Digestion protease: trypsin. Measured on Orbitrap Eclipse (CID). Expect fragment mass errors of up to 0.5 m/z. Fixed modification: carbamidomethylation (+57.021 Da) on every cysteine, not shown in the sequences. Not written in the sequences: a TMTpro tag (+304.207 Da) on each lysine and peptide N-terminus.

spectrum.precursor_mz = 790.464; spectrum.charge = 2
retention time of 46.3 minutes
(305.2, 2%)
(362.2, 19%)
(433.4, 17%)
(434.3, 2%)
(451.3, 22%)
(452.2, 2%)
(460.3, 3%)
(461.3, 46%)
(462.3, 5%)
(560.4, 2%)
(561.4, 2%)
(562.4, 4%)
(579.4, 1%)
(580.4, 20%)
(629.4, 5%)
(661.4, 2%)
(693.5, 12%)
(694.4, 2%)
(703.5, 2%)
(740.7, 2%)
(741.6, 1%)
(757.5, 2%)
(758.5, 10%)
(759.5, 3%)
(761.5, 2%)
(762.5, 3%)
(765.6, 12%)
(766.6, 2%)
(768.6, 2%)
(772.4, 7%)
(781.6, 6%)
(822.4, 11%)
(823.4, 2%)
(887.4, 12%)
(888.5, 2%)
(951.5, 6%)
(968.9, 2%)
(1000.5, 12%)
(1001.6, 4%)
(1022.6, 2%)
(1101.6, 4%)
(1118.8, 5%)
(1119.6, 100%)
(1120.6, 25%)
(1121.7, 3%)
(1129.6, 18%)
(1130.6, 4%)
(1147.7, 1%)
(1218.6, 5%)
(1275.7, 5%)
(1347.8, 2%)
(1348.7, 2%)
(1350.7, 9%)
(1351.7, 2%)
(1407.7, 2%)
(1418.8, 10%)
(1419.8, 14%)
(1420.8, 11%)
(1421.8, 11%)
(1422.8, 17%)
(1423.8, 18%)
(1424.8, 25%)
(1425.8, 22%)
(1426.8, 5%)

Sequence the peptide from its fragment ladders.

The precursor at m/z 790.464, charge 2+, has a neutral mass of 1578.913 Da.

y fragments, read from the C-terminus, starting with one water and one proton (19.018):
y1 451.3: +432.3 = K(+304.21)
y2 580.4: +129.1 = E
y3 693.5: +113.1 = L/I
y4 822.4: +128.9 = E
y5 951.5: +129.1 = E
y6 1022.6: +71.1 = A
y7 1119.6: +97.0 = P
y8 1218.6: +99.0 = V
Intact peptide (MH+) less the final y ion: 361.3 = G with the terminal +304.21

b ions: N-terminus first, starting mass one proton (1.007):
b1 362.2: +361.2 = G with the terminal +304.21
b2 461.3: +99.1 = V
b4 629.4: +168.1 = possibly A + P
b5 758.5: +129.1 = E
b6 887.4: +128.9 = E
b7 1000.5: +113.1 = L/I
b8 1129.6: +129.1 = E
The whole peptide (MH+ - H2O) lies 432.3 above the last b ion, matching K(+304.21)

The matched peptide reads GVPAEEIEK and has a calculated mass of 1578.911 Da. Note that the steps do not separate L from I.

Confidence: 99%
Annotation: 362.2: b(1) | 433.4: a(2) or y(1)-H2O | 451.3: y(1) | 452.2: y(1) iso1 | 461.3: b(2) | 462.3: b(2) iso1 | 560.4: y(7)(2+) | 562.4: y(2)-H2O | 580.4: y(2) | 629.4: b(4) | 693.5: y(3) | 694.4: y(3) iso1 | 758.5: b(5) | 759.5: b(5) iso1 | 781.6: p-H2O(2+) | 822.4: y(4) | 823.4: y(4) iso1 | 887.4: b(6) | 888.5: b(6) iso1 | 951.5: y(5) | 1000.5: b(7) | 1001.6: b(7) iso1 | 1022.6: y(6) | 1119.6: y(7) | 1120.6: y(7) iso1 | 1129.6: b(8) | 1130.6: b(8) iso1 | 1218.6: y(8)